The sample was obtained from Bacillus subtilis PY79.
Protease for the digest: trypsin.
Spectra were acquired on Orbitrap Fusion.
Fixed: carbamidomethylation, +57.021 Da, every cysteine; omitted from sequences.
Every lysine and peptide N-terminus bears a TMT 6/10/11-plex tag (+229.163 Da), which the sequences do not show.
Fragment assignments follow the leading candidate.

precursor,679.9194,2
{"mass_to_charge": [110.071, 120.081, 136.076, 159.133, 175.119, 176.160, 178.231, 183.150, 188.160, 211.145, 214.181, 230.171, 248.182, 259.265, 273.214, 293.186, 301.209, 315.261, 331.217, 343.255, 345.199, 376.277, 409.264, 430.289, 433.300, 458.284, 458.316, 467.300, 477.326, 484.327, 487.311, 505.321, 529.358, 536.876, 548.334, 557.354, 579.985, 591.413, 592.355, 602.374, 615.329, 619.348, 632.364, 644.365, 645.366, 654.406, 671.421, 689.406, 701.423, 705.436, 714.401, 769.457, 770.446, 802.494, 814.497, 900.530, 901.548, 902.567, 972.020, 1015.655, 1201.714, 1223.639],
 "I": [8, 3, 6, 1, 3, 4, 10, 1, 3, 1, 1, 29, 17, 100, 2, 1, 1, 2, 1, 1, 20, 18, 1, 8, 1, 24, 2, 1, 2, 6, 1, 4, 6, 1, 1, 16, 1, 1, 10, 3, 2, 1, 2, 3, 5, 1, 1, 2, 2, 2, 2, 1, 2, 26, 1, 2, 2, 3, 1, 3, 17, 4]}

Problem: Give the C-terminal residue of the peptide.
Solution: Residue: lysine (K).

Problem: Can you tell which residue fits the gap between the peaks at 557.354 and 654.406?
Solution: The difference is 97.052, which corresponds to proline (P), residue mass 97.053.

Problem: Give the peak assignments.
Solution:
- y1 +K, 376.28
- y2 +E, 505.32
- y3 +S, 592.36
- y4 +L, 705.44
- y5 +P, 802.49
- b1 +D, 345.20
- b2 +L, 458.28
- b3 +V, 557.35
- b4 +P, 654.41
- y2-H2O, 487.31
- a2, 430.29
- a3, 529.36
- cleaved tag, 230.17

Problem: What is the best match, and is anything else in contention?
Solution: DLVPLSEK (confident)

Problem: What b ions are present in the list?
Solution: b1, b2, b3 and b4.

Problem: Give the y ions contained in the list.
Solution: y1, y2, y3, y4 and y5.